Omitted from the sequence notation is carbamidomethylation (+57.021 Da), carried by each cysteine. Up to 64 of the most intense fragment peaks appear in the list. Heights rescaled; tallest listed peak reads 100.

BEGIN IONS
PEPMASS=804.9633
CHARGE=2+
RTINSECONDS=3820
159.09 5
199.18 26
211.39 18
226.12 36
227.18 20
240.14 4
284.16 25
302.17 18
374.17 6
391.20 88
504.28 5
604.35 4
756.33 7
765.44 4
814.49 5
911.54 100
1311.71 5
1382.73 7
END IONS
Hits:
  IIATNGQPPLASLWK - 90%
Mods: none
Chemical formula: C75H121N19O20
Theoretical neutral mass: 1607.9035 Da
Precursor mass error: +5.3 ppm
Bonds covered: 5 of 14
Species: Brucella abortus
Precursor neutral mass: 1607.912 Da
Residues the ladder does not order: T4-Q7, P9-L10, A11-K15
Ions assigned: y8 (911.54) | internal-QP (226.12) | a2 (199.18) | b2 (227.18) | y13 (1382.73) | y12 (1311.71) | y7 (814.49) | W immonium (159.09) | y5 (604.35)

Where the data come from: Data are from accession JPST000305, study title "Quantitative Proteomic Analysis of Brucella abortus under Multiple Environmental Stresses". The specimen is from Brucella abortus. Recorded for this sample: strain: 104-M; material: cells. Protease: trypsin. The instrument used was Q Exactive.